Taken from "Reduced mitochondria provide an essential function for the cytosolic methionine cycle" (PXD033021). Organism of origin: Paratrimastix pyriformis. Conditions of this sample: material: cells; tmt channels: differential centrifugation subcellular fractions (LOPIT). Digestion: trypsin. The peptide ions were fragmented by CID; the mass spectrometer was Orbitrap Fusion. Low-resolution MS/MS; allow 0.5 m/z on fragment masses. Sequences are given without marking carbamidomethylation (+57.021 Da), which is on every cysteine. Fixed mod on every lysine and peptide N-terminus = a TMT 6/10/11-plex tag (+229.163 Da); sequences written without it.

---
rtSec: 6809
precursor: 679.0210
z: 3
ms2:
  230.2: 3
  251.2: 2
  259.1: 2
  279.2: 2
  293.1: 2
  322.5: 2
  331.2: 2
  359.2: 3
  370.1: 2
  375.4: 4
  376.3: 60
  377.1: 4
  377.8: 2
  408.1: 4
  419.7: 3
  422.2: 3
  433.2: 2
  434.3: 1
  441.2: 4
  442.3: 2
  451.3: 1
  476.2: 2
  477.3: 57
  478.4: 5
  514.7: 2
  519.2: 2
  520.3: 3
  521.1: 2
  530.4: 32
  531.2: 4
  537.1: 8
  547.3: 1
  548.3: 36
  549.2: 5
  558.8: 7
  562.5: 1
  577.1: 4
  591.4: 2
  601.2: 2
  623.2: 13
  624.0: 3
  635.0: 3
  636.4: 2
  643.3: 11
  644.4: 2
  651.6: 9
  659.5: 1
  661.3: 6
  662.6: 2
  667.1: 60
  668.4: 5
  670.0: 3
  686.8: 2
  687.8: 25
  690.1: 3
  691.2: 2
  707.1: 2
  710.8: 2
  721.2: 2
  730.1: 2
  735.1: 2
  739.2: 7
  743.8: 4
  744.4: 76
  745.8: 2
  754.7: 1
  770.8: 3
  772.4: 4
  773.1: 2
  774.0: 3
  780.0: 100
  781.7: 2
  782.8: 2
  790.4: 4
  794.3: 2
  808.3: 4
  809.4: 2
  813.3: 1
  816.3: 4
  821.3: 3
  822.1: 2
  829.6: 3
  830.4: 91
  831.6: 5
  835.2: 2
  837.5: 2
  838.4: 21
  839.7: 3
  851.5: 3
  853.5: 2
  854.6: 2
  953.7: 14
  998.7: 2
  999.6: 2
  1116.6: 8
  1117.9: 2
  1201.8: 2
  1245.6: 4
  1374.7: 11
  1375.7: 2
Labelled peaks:
  376.3 y1+ +K
  477.3 y2+ +T
  548.3 y3+ +A
  661.3 y4+ +I
  790.4 y5+ +E
  668.4 b4+
  739.2 b5+ +A
  838.4 b6+ +V
  953.7 b7+ +D
  1116.6 b8+ +Y
  558.8 b8++
  1245.6 b9+ +E
  623.2 b9++
  1374.7 b10+ +E
  687.8 b10++
  744.4 b11++ +I
  780.0 b12++ +A
  530.4 y3-H2O+
  643.3 y4-H2O+
  772.4 y5-H2O+
  478.4 y2+ 13C
  531.2 y3-H2O+ 13C
  549.2 y3+ 13C
  1375.7 b10+ 13C
Call: M[Oxidation]GSFAVDYEEIATK
Reliability: 99%
Elemental formula: C85[13C]8H145N17[15N]2O29S | Calculated mass: 2034.0385 Da | From protein: Emp24/gp25L/p24 family protein (PAPYR_7325, A0ABQ8UFQ6)